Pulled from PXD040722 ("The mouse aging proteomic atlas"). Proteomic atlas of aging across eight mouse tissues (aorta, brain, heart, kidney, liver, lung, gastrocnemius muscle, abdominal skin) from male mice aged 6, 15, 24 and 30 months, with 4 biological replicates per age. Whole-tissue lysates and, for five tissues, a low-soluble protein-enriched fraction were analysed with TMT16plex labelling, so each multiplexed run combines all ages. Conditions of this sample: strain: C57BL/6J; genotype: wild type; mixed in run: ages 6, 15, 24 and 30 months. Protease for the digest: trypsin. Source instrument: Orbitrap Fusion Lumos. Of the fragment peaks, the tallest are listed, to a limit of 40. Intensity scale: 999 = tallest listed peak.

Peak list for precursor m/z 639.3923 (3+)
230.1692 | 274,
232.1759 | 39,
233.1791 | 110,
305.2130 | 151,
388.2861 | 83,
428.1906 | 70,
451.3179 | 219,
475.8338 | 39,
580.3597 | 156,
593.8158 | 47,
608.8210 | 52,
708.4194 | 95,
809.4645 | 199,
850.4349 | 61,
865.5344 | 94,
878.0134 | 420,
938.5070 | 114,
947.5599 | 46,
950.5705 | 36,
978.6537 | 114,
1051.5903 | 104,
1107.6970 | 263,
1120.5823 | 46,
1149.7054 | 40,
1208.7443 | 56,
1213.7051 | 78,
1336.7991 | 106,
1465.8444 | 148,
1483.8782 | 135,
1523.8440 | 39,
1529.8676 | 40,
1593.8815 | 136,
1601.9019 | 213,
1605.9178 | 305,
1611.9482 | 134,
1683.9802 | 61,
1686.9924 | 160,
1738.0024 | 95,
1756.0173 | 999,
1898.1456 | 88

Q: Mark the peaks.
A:
451.32 → y(1)
580.36 → y(2)
708.42 → y(3)
809.46 → y(4)
938.51 → y(5)
1051.59 → y(6)
1483.88 → y(7)
978.65 → b(3)
1107.70 → b(4)
1208.74 → b(5)
1336.80 → b(6)
1465.84 → b(7)
305.21 → intact tag

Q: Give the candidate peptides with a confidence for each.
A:
1. (+304.21)-QK(+304.21)LETQEK(+304.21) | 99%

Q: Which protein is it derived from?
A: Charged multivesicular body protein 2a (Chmp2a, Q9DB34), residues 34 to 41.